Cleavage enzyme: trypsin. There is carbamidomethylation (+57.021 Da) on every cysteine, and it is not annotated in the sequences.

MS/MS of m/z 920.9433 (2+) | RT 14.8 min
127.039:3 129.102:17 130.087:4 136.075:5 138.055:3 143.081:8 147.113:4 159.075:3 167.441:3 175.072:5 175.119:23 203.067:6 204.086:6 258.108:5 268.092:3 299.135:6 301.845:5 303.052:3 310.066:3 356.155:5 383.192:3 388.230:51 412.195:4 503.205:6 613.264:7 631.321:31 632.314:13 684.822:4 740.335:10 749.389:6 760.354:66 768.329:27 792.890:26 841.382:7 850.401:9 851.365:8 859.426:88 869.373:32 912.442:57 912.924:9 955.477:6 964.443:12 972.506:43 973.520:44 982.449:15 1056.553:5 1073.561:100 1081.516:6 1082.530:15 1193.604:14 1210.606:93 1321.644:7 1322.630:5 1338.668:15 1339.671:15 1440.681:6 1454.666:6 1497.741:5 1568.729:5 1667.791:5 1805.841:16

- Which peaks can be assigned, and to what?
  y(1) 175.119
y(3) 388.230
y(5) 631.321
y(6) 760.354
y(7) 859.426
y(8) 972.506
y(9) 1073.561
y(10) 1210.606
y(11) 1338.668
b(2) 143.081
b(3) 258.108
b(6) 503.205
b(8) 768.329
b(9) 869.373
b(10) 982.449
b(11) 1081.516
y(8)-17 955.477
y(10)-17 1193.604
y(11)-17 1321.644
y(15)-17(2+) 841.382
b(7)-18 613.264
b(9)-18 851.365
b(10)-18 964.443
a(8) 740.335
precursor-17(2+) 912.442
int. GT 159.075
int. DS-28 175.072
int. DS 203.067
y(11) M+1 1339.671

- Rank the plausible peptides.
  AADSGTQHTIVEQDNVR (confident)

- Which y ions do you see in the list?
  y1, y3, y5, y6, y7, y8, y9, y10 and y11.

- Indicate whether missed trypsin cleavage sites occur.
  No site was missed.

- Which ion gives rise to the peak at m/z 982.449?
  That peak, m/z 982.449, is b(10): the first 10 residues (AADSGTQHTI), charge 1+.

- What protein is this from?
  Coatomer subunit delta (SMACR_01924, A0A8S8ZHH7), residues 39 to 55.